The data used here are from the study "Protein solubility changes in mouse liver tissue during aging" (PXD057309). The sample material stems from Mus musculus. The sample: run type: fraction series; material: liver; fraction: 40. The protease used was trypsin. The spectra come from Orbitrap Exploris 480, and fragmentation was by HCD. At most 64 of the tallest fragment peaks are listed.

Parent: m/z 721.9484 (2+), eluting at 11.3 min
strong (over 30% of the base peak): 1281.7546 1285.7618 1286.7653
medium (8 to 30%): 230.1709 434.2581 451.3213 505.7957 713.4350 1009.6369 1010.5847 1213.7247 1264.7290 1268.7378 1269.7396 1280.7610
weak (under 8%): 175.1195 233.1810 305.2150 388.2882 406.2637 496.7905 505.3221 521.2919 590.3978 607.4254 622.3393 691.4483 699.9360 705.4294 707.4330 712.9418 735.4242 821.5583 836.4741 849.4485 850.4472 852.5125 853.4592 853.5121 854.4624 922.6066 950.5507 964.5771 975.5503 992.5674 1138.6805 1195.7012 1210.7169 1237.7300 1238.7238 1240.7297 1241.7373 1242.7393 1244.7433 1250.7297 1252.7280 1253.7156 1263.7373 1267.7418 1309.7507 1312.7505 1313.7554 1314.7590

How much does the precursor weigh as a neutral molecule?
Neutral mass = 2 × (m/z − 1.00728) = 1441.882 Da.

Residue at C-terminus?
That is lysine (K).

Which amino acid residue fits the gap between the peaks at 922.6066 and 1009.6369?
gap=87.0303; residue=serine (S); residue mass=87.0320

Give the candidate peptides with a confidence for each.
(+304.21)-ESTITRK(+304.21)
Probability: 99%
Close rivals: n/a

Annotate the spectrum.
713.4350,p-17^2
1009.6369,y(6)
451.3213,y(1)
434.2581,b(1)
305.2150,cleaved tag
735.4242,b(4)
505.3221,y(6)^2
992.5674,b(6)
622.3393,b(3)
712.9418,p-18^2
691.4483,y(3)-17
590.3978,y(2)-17
836.4741,b(5)
821.5583,y(4)
496.7905,b(6)^2
521.2919,b(2)
406.2637,a(1)
707.4330,a(4)
922.6066,y(5)
964.5771,a(6)
975.5503,b(6)-17
607.4254,y(2)

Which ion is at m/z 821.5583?
The identity of the m/z 821.5583 peak is y(4): the last 4 residues (ITRK), charge 1+.

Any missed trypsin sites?
1, located after R6.

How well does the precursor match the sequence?
m/z (calc) = 721.9448; error = +5.0 ppm.